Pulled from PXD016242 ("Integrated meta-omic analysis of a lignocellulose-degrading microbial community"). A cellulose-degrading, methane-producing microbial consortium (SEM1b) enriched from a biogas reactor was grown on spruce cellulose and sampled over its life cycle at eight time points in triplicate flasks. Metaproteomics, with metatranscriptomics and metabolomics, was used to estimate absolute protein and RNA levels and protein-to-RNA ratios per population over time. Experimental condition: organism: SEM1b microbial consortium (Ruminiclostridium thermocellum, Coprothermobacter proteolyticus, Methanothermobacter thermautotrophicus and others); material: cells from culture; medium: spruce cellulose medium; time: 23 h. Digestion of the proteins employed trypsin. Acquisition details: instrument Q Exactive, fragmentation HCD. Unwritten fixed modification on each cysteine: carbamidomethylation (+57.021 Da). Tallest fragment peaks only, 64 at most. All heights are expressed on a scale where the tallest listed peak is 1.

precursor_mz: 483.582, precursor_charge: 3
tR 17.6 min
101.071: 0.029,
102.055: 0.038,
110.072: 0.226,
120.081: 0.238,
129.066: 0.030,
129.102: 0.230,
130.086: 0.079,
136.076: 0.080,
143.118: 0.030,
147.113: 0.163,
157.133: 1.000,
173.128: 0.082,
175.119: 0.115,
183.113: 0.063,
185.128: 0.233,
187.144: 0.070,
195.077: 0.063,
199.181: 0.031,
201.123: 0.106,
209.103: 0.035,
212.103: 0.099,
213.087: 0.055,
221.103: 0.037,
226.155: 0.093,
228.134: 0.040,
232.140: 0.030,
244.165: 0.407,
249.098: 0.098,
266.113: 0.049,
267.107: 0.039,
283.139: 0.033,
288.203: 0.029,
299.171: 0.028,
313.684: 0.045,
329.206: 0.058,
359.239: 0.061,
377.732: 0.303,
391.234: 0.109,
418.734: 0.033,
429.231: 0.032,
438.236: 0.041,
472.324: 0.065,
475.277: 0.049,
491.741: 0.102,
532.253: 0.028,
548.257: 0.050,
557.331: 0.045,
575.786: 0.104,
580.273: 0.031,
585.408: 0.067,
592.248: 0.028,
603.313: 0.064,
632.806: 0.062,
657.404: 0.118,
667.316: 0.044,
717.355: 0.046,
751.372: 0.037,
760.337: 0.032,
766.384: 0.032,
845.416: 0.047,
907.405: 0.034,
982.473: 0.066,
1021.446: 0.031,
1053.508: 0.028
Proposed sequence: AINPAHQNPDFPK - 0.99
From protein: Stage II sporulation protein E (TEPIRE1_1073, F4LRQ6) | Species: Tepidanaerobacter acetatoxydans | Precursor neutral mass: 1447.724 Da
Annotation:
101.071	Imm-Q
110.072	Imm-H
120.081	Imm-F
129.102	y1-18
130.086	y1-17
147.113	y1
157.133	a2
185.128	b2
209.103	int(AH)
212.103	int(NP)
213.087	int(PD)
226.155	y2-18
228.134	int(IN)
244.165	y2
283.139	int(NPA)
299.171	b3
391.234	y3
491.741	y8(2+)
548.257	int(PAHQN)
575.786	y10(2+)
603.313	y5
632.806	y11(2+)
717.355	y6
845.416	y7
982.473	y8
1053.508	y9